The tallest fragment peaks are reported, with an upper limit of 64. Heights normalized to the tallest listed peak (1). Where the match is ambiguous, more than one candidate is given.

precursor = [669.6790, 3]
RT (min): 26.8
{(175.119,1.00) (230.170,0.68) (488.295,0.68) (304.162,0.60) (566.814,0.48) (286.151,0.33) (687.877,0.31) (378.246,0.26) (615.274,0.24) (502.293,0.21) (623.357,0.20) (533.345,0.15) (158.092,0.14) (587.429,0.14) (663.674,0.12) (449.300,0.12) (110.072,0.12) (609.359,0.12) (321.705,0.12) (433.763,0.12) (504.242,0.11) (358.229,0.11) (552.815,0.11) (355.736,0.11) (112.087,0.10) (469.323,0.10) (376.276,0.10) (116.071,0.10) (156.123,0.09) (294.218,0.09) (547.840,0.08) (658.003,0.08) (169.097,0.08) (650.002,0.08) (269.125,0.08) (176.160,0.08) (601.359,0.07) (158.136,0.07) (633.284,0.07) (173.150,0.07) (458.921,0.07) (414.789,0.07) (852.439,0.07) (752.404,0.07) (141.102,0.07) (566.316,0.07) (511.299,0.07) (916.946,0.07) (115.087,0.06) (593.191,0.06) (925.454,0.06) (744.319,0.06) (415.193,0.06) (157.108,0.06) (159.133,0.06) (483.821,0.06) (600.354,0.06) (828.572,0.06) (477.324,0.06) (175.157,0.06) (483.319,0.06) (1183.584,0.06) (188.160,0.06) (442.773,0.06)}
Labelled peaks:
mz,ion
175.119,y1 +R
304.162,y2 +E
504.242,y4 +AE
633.284,y5 +E
587.429,b1 +[+229.1629]-K[+229.1629]
294.218,b1^2
828.572,b3 +IQ
414.789,b3^2
483.319,b4^2 +H
566.814,b5^2 +E[+37.9469]
623.357,b6^2 +L
687.877,b7^2 +E
752.404,b8^2 +E
852.439,b10^2 +AE
157.108,y1-H2O
158.092,y1-NH3
286.151,y2-H2O
415.193,y3-H2O
615.274,y5-H2O
744.319,y6-H2O
663.674,p-H2O^3
110.072,immonium H
112.087,immonium R-NH3
230.170,cleaved tag
483.821,b4^2 isotope
Best hit: [+229.1629]-K[+229.1629]IQHELEEAEER with a calcium ion in place of two protons (+37.947 Da) (unlocalised)
ID confidence: 0.45
Next best: [+229.1629]-K[+229.1629]LQHELEEAEER with a calcium ion in place of two protons (+37.947 Da) (unlocalised) (prob. 0.45)
Neutral mass: 2006.015 Da

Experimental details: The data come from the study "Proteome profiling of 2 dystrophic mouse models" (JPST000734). The sample material stems from Mus musculus. Digestion enzyme: trypsin. These are HCD spectra acquired on Q Exactive.